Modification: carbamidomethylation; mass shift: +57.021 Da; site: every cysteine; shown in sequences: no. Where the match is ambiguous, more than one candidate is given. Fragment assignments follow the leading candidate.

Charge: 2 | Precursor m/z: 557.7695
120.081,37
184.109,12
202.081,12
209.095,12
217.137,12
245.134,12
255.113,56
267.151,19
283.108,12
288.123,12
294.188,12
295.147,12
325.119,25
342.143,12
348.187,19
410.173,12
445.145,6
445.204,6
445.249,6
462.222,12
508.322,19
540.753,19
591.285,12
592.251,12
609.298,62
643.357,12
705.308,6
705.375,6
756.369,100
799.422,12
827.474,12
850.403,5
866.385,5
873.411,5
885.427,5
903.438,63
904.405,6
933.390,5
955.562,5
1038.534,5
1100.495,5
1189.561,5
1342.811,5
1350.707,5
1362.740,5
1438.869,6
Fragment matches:
120.081,immonium F
184.109,a2
202.081,internal-NS
342.143,b3-NH3
348.187,y3
445.204,y4-NH3
462.222,y4
591.285,y5-H2O
609.298,y5
756.369,y6
885.427,y7-H2O
903.438,y7
Top candidate: NPFFFNSNK (high)
Modified residues: none
Formula: C53H71N13O14
Theoretical neutral mass: 1113.5243 Da
Matched intensity: 48%
Bond coverage: 5 of 8
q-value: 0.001

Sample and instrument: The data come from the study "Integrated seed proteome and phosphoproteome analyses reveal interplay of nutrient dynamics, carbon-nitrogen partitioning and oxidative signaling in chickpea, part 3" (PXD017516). The sample was sourced from Cicer arietinum. Sample conditions: material: seed; extract: TiO2 phosphopeptide enrichment. Peptides were produced with trypsin as the protease. Measured on TripleTOF 6600.